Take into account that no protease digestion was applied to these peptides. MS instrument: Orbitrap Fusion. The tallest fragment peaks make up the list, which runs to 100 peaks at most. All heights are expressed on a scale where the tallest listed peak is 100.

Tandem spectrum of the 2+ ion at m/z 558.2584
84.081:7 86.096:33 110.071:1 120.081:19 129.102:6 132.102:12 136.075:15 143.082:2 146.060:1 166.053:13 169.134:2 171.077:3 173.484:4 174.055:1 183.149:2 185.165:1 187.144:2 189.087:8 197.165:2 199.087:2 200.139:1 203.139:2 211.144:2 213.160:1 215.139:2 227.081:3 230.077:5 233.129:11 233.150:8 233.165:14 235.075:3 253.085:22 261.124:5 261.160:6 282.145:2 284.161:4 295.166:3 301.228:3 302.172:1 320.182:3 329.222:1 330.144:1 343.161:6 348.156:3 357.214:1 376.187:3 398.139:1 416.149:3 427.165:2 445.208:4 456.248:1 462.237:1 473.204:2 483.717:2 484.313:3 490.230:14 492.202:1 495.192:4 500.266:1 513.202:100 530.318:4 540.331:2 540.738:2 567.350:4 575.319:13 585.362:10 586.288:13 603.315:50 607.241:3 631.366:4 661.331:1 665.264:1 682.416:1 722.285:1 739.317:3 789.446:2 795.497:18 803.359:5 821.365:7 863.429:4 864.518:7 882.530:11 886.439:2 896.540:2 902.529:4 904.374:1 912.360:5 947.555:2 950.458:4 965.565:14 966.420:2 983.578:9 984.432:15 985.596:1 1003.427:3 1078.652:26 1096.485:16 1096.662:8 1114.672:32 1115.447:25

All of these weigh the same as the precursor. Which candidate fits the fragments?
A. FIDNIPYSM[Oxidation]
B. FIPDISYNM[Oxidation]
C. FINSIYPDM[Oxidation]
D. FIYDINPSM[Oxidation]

Choice A (FIDNIPYSM[Oxidation]). b and y ions matched in the spectrum: 10 for A, 3 for B, 5 for C and 5 for D.

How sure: secure
Fragment annotation:
- imm(L/I), 86.096
- imm(F), 120.081
- imm(Y), 136.075
- y1, 166.053
- internal IP-CO, 183.149
- y2-CH4SO, 189.087
- internal IP, 211.144
- internal DN, 230.077
- internal PY-CO, 233.129
- a2, 233.165
- y2-H2O, 235.075
- y2, 253.085
- internal PY, 261.124
- b2, 261.160
- internal PYS-H2O, 330.144
- internal IDN, 343.161
- internal PYS, 348.156
- b3, 376.187
- y3-H2O, 398.139
- y3, 416.149
- internal IDNI, 456.248
- a4, 462.237
- b4-NH3, 473.204
- b4, 490.230
- y4-H2O, 495.192
- y4, 513.202
- a5, 575.319
- b5-NH3, 586.288
- b5, 603.315
- b7, 863.429
- b8, 950.458
Likely also present: TLELKPLSTL [z=2] - y1 132.102, b2 215.139, y2 233.150, y3 320.182, y5 530.318, b5 585.362, b6 682.416, b7 795.497, b8 882.530, b9 983.578